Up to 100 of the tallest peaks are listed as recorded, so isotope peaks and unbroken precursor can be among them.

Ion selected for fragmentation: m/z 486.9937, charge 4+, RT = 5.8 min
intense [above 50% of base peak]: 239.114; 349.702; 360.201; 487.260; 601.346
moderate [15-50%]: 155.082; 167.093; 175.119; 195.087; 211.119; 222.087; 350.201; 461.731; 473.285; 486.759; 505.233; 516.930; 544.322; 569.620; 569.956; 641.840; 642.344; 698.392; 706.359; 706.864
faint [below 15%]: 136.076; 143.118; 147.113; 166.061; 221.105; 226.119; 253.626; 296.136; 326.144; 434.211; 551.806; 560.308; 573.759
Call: THGTHEYQRHPGAIGQR, 0.99
Modifications: none; Formula: C82H125N31O25; Mass error: -0.3 ppm; Matched intensity: 81%; Bonds covered: 13 of 16; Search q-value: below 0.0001; Source protein: Large ribosomal subunit protein uL3 (rplC, Q1D706); Location: 136-152; Organism: Myxococcus xanthus; Observed mass: 1943.946 Da; Order not fixed by the main ion series: Q8-H10, G15-Q16
Ion assignments:
136.08  immonium Y
155.08  internal PG
167.09  internal HG-CO
175.12  y1
195.09  internal HG
211.12  a2
221.11  b2-H2O
226.12  internal PGA
239.11  b2
296.14  b3
349.70  y7++
350.20  y7++ 13C
360.20  y3
461.73  y16++++
473.29  y4
516.93  y13+++
544.32  y5
551.81  y10-NH3++
560.31  y10++
569.62  y15+++
569.96  y15+++ 13C
601.35  y6
641.84  y11++
642.34  y11++ 13C
698.39  y7
706.36  y12++
706.86  y12++ 13C

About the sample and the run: The sample comes from Myxococcus xanthus DK 1622. Sample details: strain: DK1622 derivative. Protein digestion was performed with trypsin. For these measurements the instrument was Q Exactive.